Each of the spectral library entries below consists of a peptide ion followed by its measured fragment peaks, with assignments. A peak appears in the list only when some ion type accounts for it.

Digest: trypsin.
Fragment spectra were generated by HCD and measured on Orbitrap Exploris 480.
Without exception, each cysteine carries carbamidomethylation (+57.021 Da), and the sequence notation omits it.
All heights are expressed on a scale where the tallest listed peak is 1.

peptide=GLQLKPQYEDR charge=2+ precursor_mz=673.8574
[143.118, 0.12] a2, [171.112, 0.13] b2, [175.119, 0.11] y1, [214.155, 0.03] internal LQ-CO, [226.119, 0.02] internal PQ, [242.150, 0.04] internal LQ, [242.186, 0.09] internal LK, [271.177, 0.02] a3, [290.145, 0.07] y2, [299.171, 0.45] b3,
[384.260, 0.01] a4, [404.184, 0.03] y6++, [412.254, 0.05] b4, [419.187, 0.01] y3, [468.232, 0.07] y7++, [518.224, 0.01] internal PQYE, [524.774, 0.01] y8++, [579.798, 0.06] y9-H2O++, [580.293, 0.07] y9-NH3++, [582.252, 0.03] y4,
[588.802, 0.04] y9++, [633.252, 0.01] internal PQYED, [665.347, 0.01] parent-NH3++, [710.308, 0.02] y5, [789.353, 0.01] y6-H2O, [790.337, 0.03] y6-NH3, [807.362, 1.00] y6, [918.433, 0.02] y7-NH3, [935.456, 0.24] y7, [1048.539, 0.16] y8,
[1176.602, 0.04] y9
Est. probability: 0.99

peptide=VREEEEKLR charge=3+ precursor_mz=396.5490
[158.092, 0.06] y1-NH3, [175.119, 0.64] y1, [200.139, 0.19] y3-NH3++, [208.652, 0.12] y3++, [239.150, 0.23] b2-NH3, [256.176, 0.15] b2, [257.634, 0.06] b4++, [264.168, 0.50] y4-H2O++, [271.176, 0.07] y2-NH3, [273.174, 0.09] y4++,
[288.203, 1.00] y2, [328.690, 0.14] y5-H2O++, [357.223, 0.11] a3, [368.191, 0.06] b3-NH3, [385.220, 0.19] b3, [390.547, 0.40] parent-H2O+++, [399.271, 0.09] y3-NH3, [416.297, 0.62] y3, [486.266, 0.25] a4, [514.261, 0.63] b4,
[527.329, 0.11] y4-H2O, [535.782, 0.07] y8-H2O++, [536.277, 0.15] y8-NH3++, [544.788, 0.18] y8++, [545.340, 0.34] y4, [615.308, 0.25] a5, [643.304, 0.70] b5, [674.382, 0.09] y5, [744.351, 0.15] a6, [754.335, 0.06] b6-H2O,
[772.346, 0.15] b6
Est. probability: 0.99

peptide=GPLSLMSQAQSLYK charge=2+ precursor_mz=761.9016
[127.086, 0.53] a2, [129.102, 0.12] y1-H2O, [130.086, 0.07] y1-NH3, [136.075, 0.11] imm(Y), [147.113, 0.18] y1, [155.081, 1.00] b2, [183.149, 0.14] internal PL-CO, [201.123, 0.09] internal LS, [211.144, 0.07] internal PL, [240.170, 0.11] a3,
[250.155, 0.07] b3-H2O, [268.166, 0.23] b3, [280.165, 0.08] internal PLS-H2O, [298.176, 0.09] internal PLS, [310.176, 0.25] y2, [327.202, 0.10] a4, [337.186, 0.23] b4-H2O, [355.197, 0.20] b4, [405.249, 0.08] y3-H2O, [423.259, 0.11] y3,
[440.286, 0.16] a5, [450.270, 0.10] b5-H2O, [468.281, 0.11] b5, [510.292, 0.24] y4, [621.323, 0.06] y5-NH3, [638.350, 0.14] y5, [709.387, 0.26] y6, [820.422, 0.08] y7-NH3, [837.445, 0.15] y7, [924.477, 0.82] y8,
[1038.496, 0.06] y9-NH3, [1055.517, 1.00] y9, [1168.601, 0.44] y10, [1255.633, 0.74] y11, [1368.714, 0.20] y12
Est. probability: 0.99